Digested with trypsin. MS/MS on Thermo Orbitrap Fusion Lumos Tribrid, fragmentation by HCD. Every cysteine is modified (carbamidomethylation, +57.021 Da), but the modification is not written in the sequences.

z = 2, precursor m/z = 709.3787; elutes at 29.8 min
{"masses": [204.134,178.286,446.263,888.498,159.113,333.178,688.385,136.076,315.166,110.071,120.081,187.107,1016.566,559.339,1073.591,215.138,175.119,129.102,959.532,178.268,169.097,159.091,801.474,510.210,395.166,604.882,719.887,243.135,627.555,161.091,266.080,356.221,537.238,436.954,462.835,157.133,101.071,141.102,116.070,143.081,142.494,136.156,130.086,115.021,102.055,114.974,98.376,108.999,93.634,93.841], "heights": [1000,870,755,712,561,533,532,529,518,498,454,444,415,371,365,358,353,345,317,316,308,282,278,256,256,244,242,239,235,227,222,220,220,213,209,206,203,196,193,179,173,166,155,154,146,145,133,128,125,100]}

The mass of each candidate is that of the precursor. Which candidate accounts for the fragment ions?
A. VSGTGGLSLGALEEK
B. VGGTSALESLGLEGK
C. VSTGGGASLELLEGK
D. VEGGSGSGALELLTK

Candidate C: VSTGGGASLELLEGK. For the b and y ions, the match counts are 4 for A, 5 for B, 11 for C and 0 for D.

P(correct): 99%
Matched peaks:
ion	m/z
imm E	102.055
y1-H2O+	129.102
y1-NH3+	130.086
a2+	159.113
b2-H2O+	169.097
b2+	187.107
y2+	204.134
internal-LE-CO	215.138
internal-LE	243.135
y3-H2O+	315.166
y3+	333.178
y4+	446.263
y5+	559.339
y6+	688.385
y7+	801.474
y8+	888.498
y9+	959.532
y10+	1016.566
y11+	1073.591